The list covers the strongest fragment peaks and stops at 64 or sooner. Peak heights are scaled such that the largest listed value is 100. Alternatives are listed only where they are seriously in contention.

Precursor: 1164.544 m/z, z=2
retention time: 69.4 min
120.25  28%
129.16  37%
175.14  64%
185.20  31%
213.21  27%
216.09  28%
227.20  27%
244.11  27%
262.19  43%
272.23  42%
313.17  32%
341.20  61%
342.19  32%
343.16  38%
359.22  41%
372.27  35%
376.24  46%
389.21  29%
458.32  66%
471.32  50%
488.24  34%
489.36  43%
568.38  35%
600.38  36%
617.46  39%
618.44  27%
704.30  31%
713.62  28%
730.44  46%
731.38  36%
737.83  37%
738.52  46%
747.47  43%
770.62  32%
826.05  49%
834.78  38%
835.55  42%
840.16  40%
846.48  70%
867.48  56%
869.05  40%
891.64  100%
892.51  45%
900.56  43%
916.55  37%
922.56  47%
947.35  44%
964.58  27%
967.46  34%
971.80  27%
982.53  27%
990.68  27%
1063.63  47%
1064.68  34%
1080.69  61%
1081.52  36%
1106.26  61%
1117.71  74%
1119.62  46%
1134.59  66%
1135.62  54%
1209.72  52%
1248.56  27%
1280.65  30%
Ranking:
#1 KGGEVEFVSADQVDYMDVSPR - 99%
Mods: none
Monoisotopic mass: 2327.0740 Da
Intensity explained: 30%
Bond coverage: 13 of 20
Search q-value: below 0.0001
Fragment matches: 120.25 [Imm-F], 175.14 [y1], 272.23 [y2], 359.22 [y3], 372.27 [b4], 458.32 [y4], 471.32 [b5], 600.38 [b6], 704.30 [y6], 730.44 [b7-NH3], 747.47 [b7], 846.48 [b8], 867.48 [y7], 916.55 [b9-NH3], 964.58 [y8-H2O], 982.53 [y8], 1119.62 [b11], 1209.72 [y10]

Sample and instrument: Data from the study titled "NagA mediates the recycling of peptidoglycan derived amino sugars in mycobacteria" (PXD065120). The biological source of the sample is Mycolicibacterium smegmatis. Digestion was done with trypsin. Spectra were acquired on Orbitrap Fusion. Fragments were measured at unit resolution, so match them within 0.5 m/z.